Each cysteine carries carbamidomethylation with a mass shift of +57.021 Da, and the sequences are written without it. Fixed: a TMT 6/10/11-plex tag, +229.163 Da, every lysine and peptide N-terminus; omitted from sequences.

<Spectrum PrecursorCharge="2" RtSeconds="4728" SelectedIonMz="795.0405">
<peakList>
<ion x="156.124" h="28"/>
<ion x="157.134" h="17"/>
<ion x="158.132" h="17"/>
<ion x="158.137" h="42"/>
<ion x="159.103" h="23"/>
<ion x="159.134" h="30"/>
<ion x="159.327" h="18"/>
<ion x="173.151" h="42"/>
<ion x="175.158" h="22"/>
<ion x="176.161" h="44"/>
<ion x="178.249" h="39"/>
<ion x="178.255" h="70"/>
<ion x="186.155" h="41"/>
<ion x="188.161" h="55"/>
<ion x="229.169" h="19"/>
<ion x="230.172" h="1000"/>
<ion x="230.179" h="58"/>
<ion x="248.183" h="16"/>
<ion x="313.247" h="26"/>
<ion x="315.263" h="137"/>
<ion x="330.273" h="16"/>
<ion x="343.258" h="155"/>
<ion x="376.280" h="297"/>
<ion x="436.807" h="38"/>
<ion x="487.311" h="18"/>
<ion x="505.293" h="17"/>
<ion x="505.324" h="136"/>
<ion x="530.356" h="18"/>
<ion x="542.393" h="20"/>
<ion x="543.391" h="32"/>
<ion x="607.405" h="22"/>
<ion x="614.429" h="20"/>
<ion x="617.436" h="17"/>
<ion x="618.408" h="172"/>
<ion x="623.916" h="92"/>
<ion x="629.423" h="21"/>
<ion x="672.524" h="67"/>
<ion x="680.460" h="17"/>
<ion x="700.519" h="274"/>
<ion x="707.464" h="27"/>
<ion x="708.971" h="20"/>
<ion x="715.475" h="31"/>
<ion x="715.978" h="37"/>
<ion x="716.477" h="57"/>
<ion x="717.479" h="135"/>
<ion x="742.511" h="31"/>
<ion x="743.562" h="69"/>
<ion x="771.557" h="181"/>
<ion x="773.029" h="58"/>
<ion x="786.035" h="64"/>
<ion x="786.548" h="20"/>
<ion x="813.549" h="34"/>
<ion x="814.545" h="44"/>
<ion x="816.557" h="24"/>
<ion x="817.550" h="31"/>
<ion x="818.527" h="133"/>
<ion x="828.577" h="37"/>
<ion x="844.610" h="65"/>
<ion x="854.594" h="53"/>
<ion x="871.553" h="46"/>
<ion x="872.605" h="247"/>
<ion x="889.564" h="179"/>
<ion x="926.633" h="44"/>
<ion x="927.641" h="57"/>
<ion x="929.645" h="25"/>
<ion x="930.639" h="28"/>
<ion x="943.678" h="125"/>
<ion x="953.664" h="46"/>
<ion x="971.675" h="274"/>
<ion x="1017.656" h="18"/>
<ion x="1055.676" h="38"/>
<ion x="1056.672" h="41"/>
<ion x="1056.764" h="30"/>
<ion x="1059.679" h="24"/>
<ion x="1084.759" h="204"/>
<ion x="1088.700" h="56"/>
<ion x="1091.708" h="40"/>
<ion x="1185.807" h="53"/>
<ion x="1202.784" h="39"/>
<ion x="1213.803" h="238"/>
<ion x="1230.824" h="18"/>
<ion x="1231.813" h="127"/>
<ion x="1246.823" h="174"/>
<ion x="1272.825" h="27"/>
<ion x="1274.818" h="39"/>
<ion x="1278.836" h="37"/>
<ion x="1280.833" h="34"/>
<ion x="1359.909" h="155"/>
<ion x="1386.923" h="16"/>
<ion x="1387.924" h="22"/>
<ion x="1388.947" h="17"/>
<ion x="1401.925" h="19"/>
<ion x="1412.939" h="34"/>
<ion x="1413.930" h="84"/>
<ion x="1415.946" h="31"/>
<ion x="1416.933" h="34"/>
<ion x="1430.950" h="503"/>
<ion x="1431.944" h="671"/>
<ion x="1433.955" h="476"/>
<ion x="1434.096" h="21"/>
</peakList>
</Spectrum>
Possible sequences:
1) IKATVLEK | very high, 99%
Calculated mass: 1588.0532 Da | Cleavages seen: 7 of 7 | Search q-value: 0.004 | Protein match: Putative cell wall binding repeat 2-containing protein (Dhaf_4483, B8FWI6) | Protein's organism: Desulfitobacterium hafniense | Residues whose order the peaks leave open: none
Ions assigned: cleaved tag at 230.172, a1+ at 315.263, b1+ at 343.258, y1+ at 376.280, b4++ at 436.807, y2-H2O+ at 487.311, y2+ at 505.324, internal KAT at 530.356, b7++ at 607.405, y3+ at 618.408, y7++ at 623.916, internal KATV at 629.423, a2+ at 672.524, b2+ at 700.519, y4+ at 717.479, a3+ at 743.562, b3+ at 771.557, prec-H2O++ at 786.035, y5+ at 818.527, a4+ at 844.610, b4-H2O+ at 854.594, y6-H2O+ at 871.553, b4+ at 872.605, y6+ at 889.564, a5+ at 943.678, b5-H2O+ at 953.664, b5+ at 971.675, a6+ at 1056.764, b6+ at 1084.759, a7+ at 1185.807, b7+ at 1213.803, y7+ at 1246.823

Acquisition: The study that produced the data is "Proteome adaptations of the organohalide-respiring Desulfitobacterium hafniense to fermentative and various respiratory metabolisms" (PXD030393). The sample was taken from Desulfitobacterium hafniense DCB-2. Sample details: strain: DCB-2; material: cells; extract: OFF-Gel peptide fraction; fraction: 11. Digest: trypsin. Which instrument and fragmentation? Orbitrap Fusion Lumos and HCD.